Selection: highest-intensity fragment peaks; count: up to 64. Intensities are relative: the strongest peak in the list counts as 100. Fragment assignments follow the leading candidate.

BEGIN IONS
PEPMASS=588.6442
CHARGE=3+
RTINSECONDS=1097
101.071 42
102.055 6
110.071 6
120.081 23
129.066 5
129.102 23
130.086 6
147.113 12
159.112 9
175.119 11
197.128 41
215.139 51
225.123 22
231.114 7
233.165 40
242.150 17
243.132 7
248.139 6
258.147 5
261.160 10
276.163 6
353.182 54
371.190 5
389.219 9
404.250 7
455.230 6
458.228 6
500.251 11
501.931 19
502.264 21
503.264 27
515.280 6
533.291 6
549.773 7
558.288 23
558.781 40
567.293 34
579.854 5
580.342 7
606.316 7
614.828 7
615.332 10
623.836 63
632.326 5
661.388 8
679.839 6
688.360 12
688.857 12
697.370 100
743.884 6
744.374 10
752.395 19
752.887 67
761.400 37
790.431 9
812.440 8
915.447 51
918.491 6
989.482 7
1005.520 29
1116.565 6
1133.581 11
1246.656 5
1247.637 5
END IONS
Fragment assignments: 697.370 [y11++] | 752.887 [y12-NH3++] | 623.836 [y10++] | 353.182 [b3-H2O] | 215.139 [a2] | 101.071 [imm Q] | 558.781 [y9-NH3++] | 233.165 [int. FL-CO] | 761.400 [y12++] | 567.293 [y9++] | 1005.520 [y8] | 503.264 [y8++] | 120.081 [imm F] | 558.288 [y9-H2O++] | 129.102 [y1-H2O] | 225.123 [b2-H2O] | 752.395 [y12-H2O++] | 242.150 [int. LQ] | 688.857 [y11-NH3++] | 688.360 [y11-H2O++] | 147.113 [y1] | 1133.581 [y9] | 500.251 [b4-H2O] | 261.160 [int. FL] | 615.332 [y10-H2O++ iso1] | 389.219 [int. LQF] | 790.431 [y6] | 661.388 [y5] | 404.250 [y3] | 243.132 [b2] | 614.828 [y10-H2O++] | 533.291 [y4] | 918.491 [y7] | 102.055 [a1] | 515.280 [y4-H2O] | 130.086 [y1-NH3] | 371.190 [b3] | 1246.656 [y10] | 258.147 [y2-H2O]
Rank 1: ELQFLQSQEKEKEK
ID confidence: near certain
Elemental formula: C77H126N20O27 | Monoisotopic mass: 1762.9101 Da | Share of listed intensity explained: 76% | Taxon: Akkermansia muciniphila | Observed mass: 1762.911 Da | Order taken from the database: E1-L2, K12-E13

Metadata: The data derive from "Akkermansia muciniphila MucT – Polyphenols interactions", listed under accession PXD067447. Biological source: Akkermansia muciniphila ATCC BAA-835. The sample: strain: MucT (ATCC BAA-835); material: cells; medium: basal medium; treatment: vehicle control; time: 21 h. Protein digestion was performed with trypsin. MS2 spectra: HCD, acquired on Orbitrap Exploris 480.